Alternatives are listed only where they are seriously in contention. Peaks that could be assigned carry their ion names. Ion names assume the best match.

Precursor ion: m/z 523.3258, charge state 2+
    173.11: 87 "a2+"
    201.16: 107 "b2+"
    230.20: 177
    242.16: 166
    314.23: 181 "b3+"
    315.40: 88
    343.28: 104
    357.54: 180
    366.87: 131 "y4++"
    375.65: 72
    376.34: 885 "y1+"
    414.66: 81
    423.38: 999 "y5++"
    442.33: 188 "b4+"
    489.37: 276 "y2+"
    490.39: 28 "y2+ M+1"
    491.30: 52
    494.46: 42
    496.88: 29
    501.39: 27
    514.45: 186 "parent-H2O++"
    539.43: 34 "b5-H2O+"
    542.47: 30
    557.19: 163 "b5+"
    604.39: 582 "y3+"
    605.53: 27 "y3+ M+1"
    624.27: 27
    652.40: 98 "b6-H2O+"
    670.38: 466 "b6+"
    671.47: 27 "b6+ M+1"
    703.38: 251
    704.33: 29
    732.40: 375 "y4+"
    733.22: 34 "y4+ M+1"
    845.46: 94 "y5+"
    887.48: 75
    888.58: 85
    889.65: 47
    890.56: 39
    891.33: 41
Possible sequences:
1) SIIQDLK(+229.16)	98%
Chemical formula: C44[13C]4H85N10[15N]O14; Theoretical neutral mass: 1044.6382 Da; Error: -1.1 ppm; Cleavages seen: 5 of 6; Observed mass: 1044.637 Da

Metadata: Species listed for the study: Homo sapiens and Mus musculus. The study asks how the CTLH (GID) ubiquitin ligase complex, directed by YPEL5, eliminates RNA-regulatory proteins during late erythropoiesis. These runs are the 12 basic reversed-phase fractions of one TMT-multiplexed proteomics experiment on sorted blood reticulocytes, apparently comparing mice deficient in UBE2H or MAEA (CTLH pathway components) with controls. Sample details: material: sorted blood reticulocytes; method: TMT multiplexed, SPS-MS3 with FAIMS; fraction: BPRP fraction 01. Digestion protease: trypsin. Frag. method: CID. Fragment masses are of low resolution, good to about 0.5 m/z.